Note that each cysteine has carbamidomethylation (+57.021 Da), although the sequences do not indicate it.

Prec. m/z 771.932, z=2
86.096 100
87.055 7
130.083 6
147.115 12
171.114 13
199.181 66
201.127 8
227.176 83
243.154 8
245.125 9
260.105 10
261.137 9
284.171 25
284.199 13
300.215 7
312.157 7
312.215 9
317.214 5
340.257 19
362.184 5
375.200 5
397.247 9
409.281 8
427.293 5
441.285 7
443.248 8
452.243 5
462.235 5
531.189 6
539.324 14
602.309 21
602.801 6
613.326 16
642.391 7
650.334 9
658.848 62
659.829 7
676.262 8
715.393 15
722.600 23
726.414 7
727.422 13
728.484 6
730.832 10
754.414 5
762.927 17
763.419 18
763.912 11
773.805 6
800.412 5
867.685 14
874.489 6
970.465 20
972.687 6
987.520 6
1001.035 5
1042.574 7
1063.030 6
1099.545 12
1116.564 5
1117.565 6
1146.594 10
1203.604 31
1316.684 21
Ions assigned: 86.096 L/I immonium, 227.176 b2, 199.181 a2, 658.848 y11++, 1203.604 y10, 284.171 y2, 1316.684 y11, 602.309 y10++, 340.257 b3, 763.419 prec-NH3++, 762.927 prec-H2O++, 613.326 y5, 715.393 y12++, 147.115 y1, 1099.545 y9-NH3, 1146.594 b10, 650.334 y11-NH3++, 409.281 b4-H2O, 443.248 ILSE internal, 726.414 y6, 87.055 N immonium, 987.520 y8, 1117.565 y9 13C, 375.200 NFL internal, 462.235 NFLS internal, 1116.564 y9, 427.293 b4, 800.412 b7-NH3
Top hit: LILSENFLSELHK [very high, 99%]
PTMs: none
Chemical formula: C71H115N17O21
Calculated monoisotopic mass: 1541.8453 Da
Backbone bonds with an ion: 10 of 12
Source protein: LRRC37A/B like protein 1 C-terminal domain-containing protein (LOC100063851, A0A9L0T5T2)
Position in protein: 1146-1158
Observed mass: 1541.849 Da

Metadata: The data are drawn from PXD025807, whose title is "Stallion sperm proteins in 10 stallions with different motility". Organism: Equus caballus. Enzyme: trypsin. The method of fragmentation was CID.